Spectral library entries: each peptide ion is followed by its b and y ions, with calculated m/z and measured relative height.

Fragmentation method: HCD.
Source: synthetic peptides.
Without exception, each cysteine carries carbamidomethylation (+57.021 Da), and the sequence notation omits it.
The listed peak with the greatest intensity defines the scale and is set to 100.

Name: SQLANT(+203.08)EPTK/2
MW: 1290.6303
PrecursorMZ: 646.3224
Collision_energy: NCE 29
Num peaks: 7
216.098 100 b_2
329.182 25 b_3
345.213 49 y_3
400.219 8 b_4
474.256 9 y_4
963.463 21 y_7
1076.547 18 y_8

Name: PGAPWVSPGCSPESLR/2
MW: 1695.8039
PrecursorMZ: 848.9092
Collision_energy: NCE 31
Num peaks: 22
155.081 21 b_2
175.119 16 y_1
226.119 31 b_3
288.203 6 y_2
323.171 6 b_4
375.235 5 y_3
509.251 12 b_5
545.253 4 y_10^2
601.330 9 y_5
608.319 15 b_6
688.362 5 y_6
695.351 10 b_7
736.354 42 y_13^2
771.872 6 y_14^2
792.404 5 b_8
849.425 94 b_9
905.415 4 y_8
1002.467 76 y_9
1089.499 100 y_10
1188.568 33 y_11
1374.647 12 y_12
1471.700 12 y_13

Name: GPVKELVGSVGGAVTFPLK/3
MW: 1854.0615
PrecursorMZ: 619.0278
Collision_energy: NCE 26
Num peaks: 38
147.113 4 y_1
155.081 8 b_2
254.150 8 b_3
260.197 1 y_2
352.721 3 y_6^2
357.250 28 y_3
362.224 3 b_7^2
382.245 2 b_4
388.239 2 y_7^2
390.734 1 b_8^2
434.250 13 b_9^2
445.261 3 y_9^2
483.785 4 b_10^2
494.795 6 y_10^2
504.318 17 y_4
511.287 2 b_5
512.295 6 b_11^2
540.806 5 b_12^2
576.325 6 b_13^2
605.366 37 y_5
624.372 8 b_6
625.859 2 b_14^2
676.383 3 b_15^2
704.434 31 y_6
723.440 15 b_7
775.471 11 y_7
780.461 8 b_8
801.467 12 y_16^2
832.493 35 y_8
851.001 6 y_17^2
867.493 38 b_9
889.514 100 y_9
966.562 7 b_10
988.583 5 y_10
1023.583 3 b_11
1080.605 1 b_12
1132.636 3 y_12
1151.642 3 b_13

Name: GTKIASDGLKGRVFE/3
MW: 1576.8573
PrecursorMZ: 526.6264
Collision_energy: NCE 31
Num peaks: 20
148.060 90 y_1
159.076 10 b_2
287.171 14 b_3
295.129 7 y_2
368.211 17 y_6^2
400.255 20 b_4
424.753 3 y_7^2
453.264 61 y_8^2
510.777 7 y_9^2
554.293 22 y_10^2
589.812 80 y_11^2
607.320 37 y_5
646.354 100 y_12^2
673.352 12 b_7
710.401 19 y_13^2
730.373 8 b_8
735.415 17 y_6
843.457 5 b_9
905.520 3 y_8
1178.616 2 y_11

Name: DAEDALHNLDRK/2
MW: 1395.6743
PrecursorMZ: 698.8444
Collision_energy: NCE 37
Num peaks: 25
147.113 9 y_1
187.071 60 b_2
303.214 46 y_2
316.114 39 b_3
391.717 36 y_6^2
418.241 10 y_3
431.141 34 b_4
448.259 8 y_7^2
483.778 11 y_8^2
502.178 26 b_5
531.325 17 y_4
541.291 8 y_9^2
605.812 7 y_10^2
615.262 5 b_6
625.792 2 b_11^2
641.331 6 y_11^2
645.368 71 y_5
752.321 6 b_7
782.427 100 y_6
866.364 4 b_8
895.511 31 y_7
966.548 23 y_8
1081.575 22 y_9
1094.475 4 b_10
1210.617 8 y_10

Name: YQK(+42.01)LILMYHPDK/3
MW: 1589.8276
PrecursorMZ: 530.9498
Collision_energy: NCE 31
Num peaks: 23
147.113 14 y_1
248.629 8 y_4^2
262.140 11 y_2
292.129 26 b_2
330.161 8 y_5^2
359.193 100 y_3
395.681 9 y_6^2
452.223 20 y_7^2
462.235 91 b_3
496.251 31 y_4
508.765 7 y_8^2
565.307 6 y_9^2
575.319 67 b_4
650.360 21 y_10^2
659.315 57 y_5
688.403 42 b_5
714.389 5 y_11^2
790.355 96 y_6
801.487 11 b_6
903.439 99 y_7
932.527 3 b_7
1016.523 44 y_8
1129.607 15 y_9

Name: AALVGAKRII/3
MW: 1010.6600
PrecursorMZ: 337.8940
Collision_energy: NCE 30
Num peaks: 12
132.102 1 y_1
143.081 10 b_2
300.713 5 y_5^2
329.224 34 y_6^2
378.758 41 y_7^2
401.287 4 y_3
435.300 12 y_8^2
470.819 10 y_9^2
529.382 9 y_4
600.419 7 y_5
657.441 100 y_6
756.509 37 y_7

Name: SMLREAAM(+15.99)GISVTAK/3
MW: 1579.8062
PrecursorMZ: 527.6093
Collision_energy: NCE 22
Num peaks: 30
147.113 7 y_1
218.150 2 y_2
219.080 17 b_2
309.695 2 y_6^2
319.198 3 y_3
332.164 2 b_3
344.676 4 b_6^2
380.195 9 b_7^2
411.723 23 y_8^2
418.266 4 y_4
447.242 7 y_9^2
453.712 22 b_8^2
482.223 16 b_9^2
488.265 2 b_4
505.298 47 y_5
538.765 6 b_10^2
582.281 3 b_11^2
617.308 2 b_5
618.382 7 y_6
625.332 15 y_12^2
675.404 50 y_7
681.874 100 y_13^2
688.345 11 b_6
717.858 2 b_14^2
747.394 4 y_14^2
759.382 26 b_7
822.439 9 y_8
893.476 2 y_9
906.417 3 b_8
963.439 10 b_9

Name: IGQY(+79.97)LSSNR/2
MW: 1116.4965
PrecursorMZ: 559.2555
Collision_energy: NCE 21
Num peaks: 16
171.113 6 b_2
175.119 4 y_1
289.162 6 y_2
299.171 19 b_3
376.194 18 y_3
463.226 42 y_4
474.203 89 y_7^2
502.714 100 y_8^2
542.201 28 b_4
576.310 34 y_5
655.285 21 b_5
742.317 7 b_6
819.340 40 y_6
943.392 1 b_8
947.398 7 y_7
1004.420 31 y_8

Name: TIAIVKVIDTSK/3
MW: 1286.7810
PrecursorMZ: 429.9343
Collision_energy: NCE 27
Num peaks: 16
147.113 4 y_1
215.139 17 b_2
234.145 3 y_2
286.176 4 b_3
335.193 12 y_3
395.737 6 y_7^2
399.260 1 b_4
445.271 15 y_8^2
450.219 5 y_4
501.813 8 y_9^2
537.332 100 y_10^2
563.304 10 y_5
593.874 7 y_11^2
662.372 19 y_6
790.467 16 y_7
889.535 11 y_8

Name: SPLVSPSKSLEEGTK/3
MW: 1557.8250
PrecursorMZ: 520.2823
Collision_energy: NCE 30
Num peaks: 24
147.113 10 y_1
185.092 38 b_2
248.160 3 y_2
298.176 27 b_3
305.182 8 y_3
382.195 1 y_7^2
397.245 11 b_4
434.225 10 y_4
446.243 3 y_8^2
484.277 4 b_5
489.759 7 y_9^2
538.285 69 y_10^2
563.267 12 y_5
581.329 1 b_6
581.801 100 y_11^2
631.335 50 y_12^2
676.351 8 y_6
687.877 58 y_13^2
736.404 7 y_14^2
763.383 33 y_7
891.478 6 y_8
978.510 8 y_9
1075.563 12 y_10
1162.595 7 y_11